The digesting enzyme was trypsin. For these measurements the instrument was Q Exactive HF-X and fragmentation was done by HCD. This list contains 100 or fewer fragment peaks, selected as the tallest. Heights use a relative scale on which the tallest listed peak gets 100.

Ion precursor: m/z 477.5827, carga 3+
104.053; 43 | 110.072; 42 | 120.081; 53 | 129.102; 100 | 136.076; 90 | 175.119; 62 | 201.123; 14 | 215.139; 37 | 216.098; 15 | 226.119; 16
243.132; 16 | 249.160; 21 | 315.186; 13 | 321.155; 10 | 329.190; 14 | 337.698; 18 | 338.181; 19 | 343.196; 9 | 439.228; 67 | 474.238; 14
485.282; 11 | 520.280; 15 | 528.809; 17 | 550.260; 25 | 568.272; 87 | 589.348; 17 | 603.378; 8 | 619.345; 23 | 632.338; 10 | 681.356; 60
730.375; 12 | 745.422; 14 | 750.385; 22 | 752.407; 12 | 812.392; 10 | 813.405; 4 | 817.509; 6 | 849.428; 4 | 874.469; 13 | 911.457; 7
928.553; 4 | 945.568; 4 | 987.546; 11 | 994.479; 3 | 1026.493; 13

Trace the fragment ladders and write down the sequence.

The neutral mass calculated from the precursor m/z 477.5827 and charge 3+ is 1429.726 Da.

Here is the y series, read from the C-terminus and starting from water plus a proton (19.018):
y1 175.119: +156.101 = R
y2 338.181: +163.062 = Y
y3 439.228: +101.047 = T
y4 568.272: +129.044 = E
y5 681.356: +113.084 = L/I
y6 812.392: +131.036 = M
y7 911.457: +99.065 = V
y8 1026.493: +115.036 = D
How far from the last y ion to MH+? 404.24 = an unassigned stretch

b ladder, read from the N-terminal end, beginning with a proton (1.007):
b? 520.280: +519.273 = an unassigned stretch
b? 619.345: +99.065 = V
b? 750.385: +131.040 = M

Partial sequence: [404.24 Da]DVMLETYR. Each L may be isoleucine.

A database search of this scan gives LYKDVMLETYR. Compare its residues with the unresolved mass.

Gap 404.24 -> LYK (404.242)
Calculated mass 1429.728 Da; observed 1429.726 Da.

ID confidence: confident
Ion assignments:
104.053 → M immonium
136.076 → Y immonium
175.119 → y1
215.139 → internal-LE-CO
243.132 → internal-LE
249.160 → a2
321.155 → y2-NH3
338.181 → y2
343.196 → internal-KDV
439.228 → y3
474.238 → internal-KDVM
520.280 → b4
550.260 → y4-H2O
568.272 → y4
619.345 → b5
681.356 → y5
750.385 → b6
812.392 → y6
911.457 → y7
1026.493 → y8